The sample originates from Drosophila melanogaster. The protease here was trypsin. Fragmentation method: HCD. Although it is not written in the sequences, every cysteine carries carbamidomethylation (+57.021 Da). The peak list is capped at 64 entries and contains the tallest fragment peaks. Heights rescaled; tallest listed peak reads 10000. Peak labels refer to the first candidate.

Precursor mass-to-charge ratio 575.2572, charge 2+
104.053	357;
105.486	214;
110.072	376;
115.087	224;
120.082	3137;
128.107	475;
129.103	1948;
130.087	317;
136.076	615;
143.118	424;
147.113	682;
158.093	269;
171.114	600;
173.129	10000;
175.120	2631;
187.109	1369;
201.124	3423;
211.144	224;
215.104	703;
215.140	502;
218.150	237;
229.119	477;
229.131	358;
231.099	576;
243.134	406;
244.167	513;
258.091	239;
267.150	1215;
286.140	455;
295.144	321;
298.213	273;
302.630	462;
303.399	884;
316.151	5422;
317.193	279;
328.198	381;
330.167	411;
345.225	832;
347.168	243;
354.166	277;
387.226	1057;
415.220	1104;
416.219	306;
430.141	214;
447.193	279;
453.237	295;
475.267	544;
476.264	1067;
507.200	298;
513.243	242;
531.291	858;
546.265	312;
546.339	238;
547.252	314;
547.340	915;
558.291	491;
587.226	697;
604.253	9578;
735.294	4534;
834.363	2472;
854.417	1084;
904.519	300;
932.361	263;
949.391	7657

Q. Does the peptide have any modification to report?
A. Nope.

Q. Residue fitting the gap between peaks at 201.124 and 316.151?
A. The interval measures 115.027 and matches aspartate (D), residue mass 115.027.

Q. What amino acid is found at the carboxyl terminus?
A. Arginine, written R.

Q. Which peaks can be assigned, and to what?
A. 104.053: imm M, 158.093: y1-NH3, 173.129: a2, 175.120: y1, 187.109: int(DV-CO), 201.124: b2, 215.104: int(DV), 229.119: int(ID), 258.091: int(PC), 302.630: y5^2, 316.151: b3, 347.168: y3, 387.226: a4, 415.220: b4, 430.141: int(PCGD), 507.200: y4, 546.265: b5, 587.226: y5-NH3, 604.253: y5, 735.294: y6, 834.363: y7, 932.361: y8-NH3, 949.391: y8

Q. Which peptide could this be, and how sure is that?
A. SIDVMPCGDR (prob. 0.99)

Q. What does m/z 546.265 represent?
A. Identity of m/z 546.265: b5 - the first 5 residues (SIDVM), charge 1+.

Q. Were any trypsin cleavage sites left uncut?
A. No missed sites.

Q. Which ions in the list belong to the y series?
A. y1, y3, y4, y5, y6, y7 and y8.